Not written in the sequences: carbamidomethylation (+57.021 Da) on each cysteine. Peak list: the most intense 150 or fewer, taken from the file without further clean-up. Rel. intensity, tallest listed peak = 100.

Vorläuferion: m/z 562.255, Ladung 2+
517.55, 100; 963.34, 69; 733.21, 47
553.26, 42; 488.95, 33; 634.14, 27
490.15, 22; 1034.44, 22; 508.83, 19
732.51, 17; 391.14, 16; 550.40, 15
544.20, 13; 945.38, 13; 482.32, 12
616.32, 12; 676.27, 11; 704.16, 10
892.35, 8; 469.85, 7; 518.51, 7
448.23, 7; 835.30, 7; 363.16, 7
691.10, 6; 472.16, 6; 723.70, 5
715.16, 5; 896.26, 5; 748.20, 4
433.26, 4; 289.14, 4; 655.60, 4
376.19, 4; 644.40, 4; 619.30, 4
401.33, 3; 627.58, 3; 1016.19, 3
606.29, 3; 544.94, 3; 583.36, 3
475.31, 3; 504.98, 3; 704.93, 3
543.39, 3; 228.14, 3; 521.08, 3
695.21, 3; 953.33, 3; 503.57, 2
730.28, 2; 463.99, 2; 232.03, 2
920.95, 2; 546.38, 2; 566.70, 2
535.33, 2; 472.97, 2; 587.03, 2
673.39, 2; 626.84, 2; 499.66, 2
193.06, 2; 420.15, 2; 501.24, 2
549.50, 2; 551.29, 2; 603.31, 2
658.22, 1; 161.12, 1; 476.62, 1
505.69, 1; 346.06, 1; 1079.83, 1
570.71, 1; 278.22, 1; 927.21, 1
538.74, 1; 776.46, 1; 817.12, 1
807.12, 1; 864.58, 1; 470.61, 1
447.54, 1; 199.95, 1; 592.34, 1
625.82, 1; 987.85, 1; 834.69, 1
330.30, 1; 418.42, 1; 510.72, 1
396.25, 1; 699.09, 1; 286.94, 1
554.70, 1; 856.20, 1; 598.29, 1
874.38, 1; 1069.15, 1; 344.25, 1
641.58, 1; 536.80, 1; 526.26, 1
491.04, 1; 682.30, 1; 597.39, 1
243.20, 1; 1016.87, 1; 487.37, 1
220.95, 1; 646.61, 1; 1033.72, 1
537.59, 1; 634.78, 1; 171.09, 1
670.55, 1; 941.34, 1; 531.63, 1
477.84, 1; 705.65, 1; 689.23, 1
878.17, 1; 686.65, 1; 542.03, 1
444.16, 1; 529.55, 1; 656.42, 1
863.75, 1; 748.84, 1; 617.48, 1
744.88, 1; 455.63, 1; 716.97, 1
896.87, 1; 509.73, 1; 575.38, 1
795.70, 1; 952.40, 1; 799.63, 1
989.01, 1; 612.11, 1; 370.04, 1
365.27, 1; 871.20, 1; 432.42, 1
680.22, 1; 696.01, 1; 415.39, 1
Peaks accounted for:
| m/z | ion |
|---|---|
| 289.14 | y4 |
| 376.19 | y5 |
| 433.26 | y6 |
| 490.15 | y7 |
| 619.30 | y8 |
| 676.27 | y9 |
| 733.21 | y10 |
| 896.26 | y11 |
| 953.33 | y12 |
| 228.14 | b3 |
| 391.14 | b4 |
| 448.23 | b5 |
| 634.14 | b7 |
| 748.20 | b9 |
| 835.30 | b10 |
| 892.35 | b11 |
| 963.34 | b12 |
| 1034.44 | b13 |
| 472.16 | y7-H2O |
| 715.16 | y10-H2O |
| 616.32 | b7-H2O |
| 730.28 | b9-H2O |
| 945.38 | b12-H2O |
| 363.16 | a4 |
| 606.29 | a7 |
| 553.26 | parent-H2O++ |
| 472.97 | y7-H2O isotope |
| 491.04 | y7 isotope |
| 617.48 | b7-H2O isotope |
First choice: GLGYGGEGGSGAAA
Chance of being right: 0.99
Calculated monoisotopic mass: 1122.4942 Da
Share of listed intensity explained: 49%
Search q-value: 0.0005
Measured neutral mass: 1122.495 Da
Termini: one end was not made by the enzyme

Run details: The sample is from Nephila pilipes. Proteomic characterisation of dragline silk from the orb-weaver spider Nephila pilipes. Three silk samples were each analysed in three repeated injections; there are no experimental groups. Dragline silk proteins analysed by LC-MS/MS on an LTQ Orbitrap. Sample conditions: material: dragline silk. The peptides result from digestion with trypsin. The mass spectrometer was LTQ Orbitrap. Fragments were measured at unit resolution, so match them within 0.5 m/z.